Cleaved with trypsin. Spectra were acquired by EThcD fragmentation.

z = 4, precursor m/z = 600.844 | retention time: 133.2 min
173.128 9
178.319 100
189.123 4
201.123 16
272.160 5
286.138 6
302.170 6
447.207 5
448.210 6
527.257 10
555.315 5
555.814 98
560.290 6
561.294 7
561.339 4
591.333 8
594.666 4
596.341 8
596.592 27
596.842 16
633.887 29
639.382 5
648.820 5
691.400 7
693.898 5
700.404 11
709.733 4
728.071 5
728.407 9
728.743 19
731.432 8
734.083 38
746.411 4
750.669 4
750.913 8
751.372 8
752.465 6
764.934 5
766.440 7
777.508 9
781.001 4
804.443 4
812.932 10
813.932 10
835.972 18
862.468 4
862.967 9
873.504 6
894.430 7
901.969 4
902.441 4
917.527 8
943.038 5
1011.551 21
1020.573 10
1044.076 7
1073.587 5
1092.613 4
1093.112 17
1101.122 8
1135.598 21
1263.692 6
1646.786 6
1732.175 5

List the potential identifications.
SITPTLTAAFDKTPYVLLHLAK, 0.99

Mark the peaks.
y20 3+ at 734.083, z11 2+ at 633.887, prec-NH3 4+ at 596.592, c11 at 1135.598, z20 3+ at 728.743, z15 2+ at 835.972, b2 at 201.123, prec-NH3 4+ iso1 at 596.842, y19 3+ at 700.404, c10 at 1020.573, c15 2+ at 812.932, a2 at 173.128, z7 at 777.508, b20 3+ at 728.407, prec-H2O 4+ at 596.341, z16 3+ at 591.333, c7 at 731.432, z21 3+ at 766.440, z12 2+ at 691.400, c19 2+ at 1044.076, c12 at 1263.692, b3 at 302.170, c9 at 873.504, PTLTAA internal at 555.315, z13 2+ at 764.934, z17 2+ at 943.038, z20 2+ at 1092.613, z5 3+ at 189.123, c16 2+ at 862.468

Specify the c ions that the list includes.
c7, c9, c10, c11, c12, c15, c16 and c19.

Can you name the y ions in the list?
y19 and y20.